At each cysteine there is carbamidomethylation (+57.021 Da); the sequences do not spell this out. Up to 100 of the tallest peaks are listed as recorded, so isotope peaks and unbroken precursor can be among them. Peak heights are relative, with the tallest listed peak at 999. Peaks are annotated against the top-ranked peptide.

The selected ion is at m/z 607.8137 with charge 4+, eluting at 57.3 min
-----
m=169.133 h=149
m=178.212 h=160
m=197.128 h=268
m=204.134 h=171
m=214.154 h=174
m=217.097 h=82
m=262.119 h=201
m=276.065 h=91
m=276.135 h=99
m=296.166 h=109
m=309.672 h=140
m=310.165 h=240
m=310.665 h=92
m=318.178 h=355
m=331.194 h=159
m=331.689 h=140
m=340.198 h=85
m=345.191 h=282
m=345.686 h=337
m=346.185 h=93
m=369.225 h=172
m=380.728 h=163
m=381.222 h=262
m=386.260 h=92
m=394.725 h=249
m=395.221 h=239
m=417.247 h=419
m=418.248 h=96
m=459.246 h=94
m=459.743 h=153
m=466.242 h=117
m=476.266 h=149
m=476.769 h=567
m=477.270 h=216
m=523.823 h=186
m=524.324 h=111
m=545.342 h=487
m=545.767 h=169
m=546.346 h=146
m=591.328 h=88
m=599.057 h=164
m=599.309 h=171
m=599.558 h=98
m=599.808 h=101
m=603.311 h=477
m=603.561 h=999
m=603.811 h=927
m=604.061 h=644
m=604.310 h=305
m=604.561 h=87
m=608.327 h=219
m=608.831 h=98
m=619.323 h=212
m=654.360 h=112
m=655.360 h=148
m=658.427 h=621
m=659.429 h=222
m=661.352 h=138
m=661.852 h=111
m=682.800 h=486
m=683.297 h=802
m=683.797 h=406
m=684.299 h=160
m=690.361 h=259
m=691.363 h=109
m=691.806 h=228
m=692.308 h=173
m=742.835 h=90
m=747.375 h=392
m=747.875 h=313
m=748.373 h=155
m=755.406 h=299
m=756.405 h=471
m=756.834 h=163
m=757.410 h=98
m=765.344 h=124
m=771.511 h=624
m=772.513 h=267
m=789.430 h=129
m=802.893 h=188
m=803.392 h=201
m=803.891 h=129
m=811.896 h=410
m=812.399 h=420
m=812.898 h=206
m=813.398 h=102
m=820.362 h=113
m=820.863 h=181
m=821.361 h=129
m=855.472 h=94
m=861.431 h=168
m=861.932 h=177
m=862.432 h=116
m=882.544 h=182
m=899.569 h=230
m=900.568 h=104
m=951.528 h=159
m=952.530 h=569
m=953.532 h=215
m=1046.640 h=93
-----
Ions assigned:
- y2+, 204.134
- y3+, 318.178
- y4+, 417.247
- y5+, 545.342
- y6+, 658.427
- y7+, 771.511
- y7++, 386.260
- y8+, 899.569
- y9+, 1046.640
- y9++, 523.823
- y11++, 661.352
- y13++, 747.375
- y14++, 811.896
- y15++, 861.431
- b12++, 691.806
- b13++, 765.344
- y8-NH3+, 882.544
- y14-H2O++, 802.893
- y14-NH3++, 803.392
- b5-NH3+, 619.323
- b5-H2O++, 309.672
- b5-NH3++, 310.165
- b6-NH3+, 690.361
- b6-H2O++, 345.191
- b6-NH3++, 345.686
- b7-NH3+, 789.430
- b7-H2O++, 394.725
- b7-NH3++, 395.221
- b8-H2O++, 459.246
- b8-NH3++, 459.743
- b10-NH3++, 545.767
- b12-H2O++, 682.800
- b12-NH3++, 683.297
- b13-NH3++, 756.834
- b14-H2O++, 820.362
- b14-NH3++, 820.863
- a2+, 214.154
- parent-H2O++++, 603.311
- parent-NH3++++, 603.561
- internal DC, 276.065
- internal FQ, 276.135
- internal KEHA, 466.242
- b5-NH3++ 13C, 310.665
- b6-NH3++ 13C, 346.185
- y4+ 13C, 418.248
- y9++ 13C, 524.324
- y5+ 13C, 546.346
- parent-NH3++++ 13C, 603.811
- parent-NH3++++ 13C2, 604.061
- parent-NH3++++ 13C3, 604.310
- y6+ 13C, 659.429
- y11++ 13C, 661.852
- b12-NH3++ 13C, 683.797
- b12-NH3++ 13C2, 684.299
- b6-NH3+ 13C, 691.363
- b12++ 13C, 692.308
- y13++ 13C, 747.875
- y13++ 13C2, 748.373
- y7+ 13C, 772.513
- y14-NH3++ 13C, 803.891
- y14++ 13C, 812.399
- y14++ 13C2, 812.898
- y14++ 13C3, 813.398
- b14-NH3++ 13C, 821.361
- y15++ 13C, 861.932
- y15++ 13C2, 862.432
- y8+ 13C, 900.568
Likeliest peptide: QLKEHAVEGDCDFQLLKVNGK
Assignment confidence: 99%
Runners-up: n/a
PTMs: only the fixed ones
Matched intensity: 74%
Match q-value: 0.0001
Residues the ladder does not order: Q1-A6, G9-D10, C11-D12, G20-K21
Probable co-eluting peptide: FNPVTGEVPPR [z=2] - b2+ 262.119, y3+ 369.225, y6+ 654.360, y7+ 755.406, y9+ 951.528

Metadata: The sample was prepared from Macaca mulatta. The sample: material: depleted plasma; health: cortical injury of primary motor cortex; time: 14 days after injury (before second infusion). Proteolysis: trypsin. Run on Orbitrap Fusion Lumos, fragmented with HCD.